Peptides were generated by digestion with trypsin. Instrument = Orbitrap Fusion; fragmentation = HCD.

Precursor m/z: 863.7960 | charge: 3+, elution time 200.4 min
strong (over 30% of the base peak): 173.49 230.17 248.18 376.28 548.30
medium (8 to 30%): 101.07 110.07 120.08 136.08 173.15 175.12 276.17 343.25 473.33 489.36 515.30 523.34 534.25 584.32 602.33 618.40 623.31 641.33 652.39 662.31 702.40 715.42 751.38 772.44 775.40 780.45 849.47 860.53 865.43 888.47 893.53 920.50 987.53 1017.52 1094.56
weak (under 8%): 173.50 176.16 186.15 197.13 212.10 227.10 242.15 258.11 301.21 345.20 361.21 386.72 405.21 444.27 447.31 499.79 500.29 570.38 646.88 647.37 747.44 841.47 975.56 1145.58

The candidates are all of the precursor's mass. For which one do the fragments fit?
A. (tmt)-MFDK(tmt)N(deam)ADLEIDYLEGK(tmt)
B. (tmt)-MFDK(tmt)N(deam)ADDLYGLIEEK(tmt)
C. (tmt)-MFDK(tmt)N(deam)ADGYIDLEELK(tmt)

C, i.e. (tmt)-MFDK(tmt)N(deam)ADGYIDLEELK(tmt).

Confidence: 99%
Explained peaks: y1 (376.28) | y2 (489.36) | y3 (618.40) | y4 (747.44) | y5 (860.53) | y6 (975.56) | b1 (361.21) | b3 (623.31) | b5^2+ (548.30) | b7^2+ (641.33) | b9^2+ (751.38) | b11^2+ (865.43) | immonium F (120.08) | immonium Y (136.08) | tag ion (230.17)